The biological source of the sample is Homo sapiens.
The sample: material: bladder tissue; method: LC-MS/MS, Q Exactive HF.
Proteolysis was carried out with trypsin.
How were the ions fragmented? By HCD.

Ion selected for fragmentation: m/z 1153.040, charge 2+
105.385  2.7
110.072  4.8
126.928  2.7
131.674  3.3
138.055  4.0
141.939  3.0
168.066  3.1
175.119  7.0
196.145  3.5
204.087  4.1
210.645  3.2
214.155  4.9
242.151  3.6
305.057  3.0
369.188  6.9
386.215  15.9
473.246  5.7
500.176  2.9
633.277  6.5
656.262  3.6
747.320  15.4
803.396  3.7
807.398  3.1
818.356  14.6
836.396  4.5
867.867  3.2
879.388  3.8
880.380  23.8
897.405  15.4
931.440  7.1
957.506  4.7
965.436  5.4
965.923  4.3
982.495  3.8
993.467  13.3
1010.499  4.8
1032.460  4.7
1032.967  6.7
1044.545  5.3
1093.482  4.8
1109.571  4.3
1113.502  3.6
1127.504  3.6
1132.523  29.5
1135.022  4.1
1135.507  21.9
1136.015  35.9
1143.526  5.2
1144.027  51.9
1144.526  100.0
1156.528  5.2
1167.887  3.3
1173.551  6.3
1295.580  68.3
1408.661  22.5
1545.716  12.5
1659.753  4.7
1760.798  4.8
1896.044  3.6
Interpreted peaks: 110.072: immonium H; 175.119: y1; 214.155: a2; 242.151: b2; 369.188: y3-NH3; 386.215: y3; 473.246: y4; 633.277: y5; 747.320: y6; 818.356: y7; 879.388: b8-H2O; 880.380: b8-NH3; 897.405: b8; 931.440: y8; 993.467: b9-NH3; 1032.460: y18²⁺; 1032.967: y18²⁺ M+1; 1132.523: y10; 1144.027: p-H2O²⁺; 1144.526: p-NH3²⁺; 1156.528: b10-NH3; 1173.551: b10; 1295.580: y11; 1408.661: y12; 1545.716: y13; 1659.753: y14; 1760.798: y15
Proposed peptide: QISESTNHIYSNLANC(cam)SPNR
Conf.: confident, 99%
Molecular formula: C94H149N31O35S
Calculated monoisotopic mass: 2304.0553 Da
Matched intensity: 73%
Backbone bonds with an ion: 14 of 19
Species: Homo sapiens
Observed mass: 2304.065 Da
Residues whose order the peaks leave open: Q1-I2, S3-S5, S11-N12, P18-N19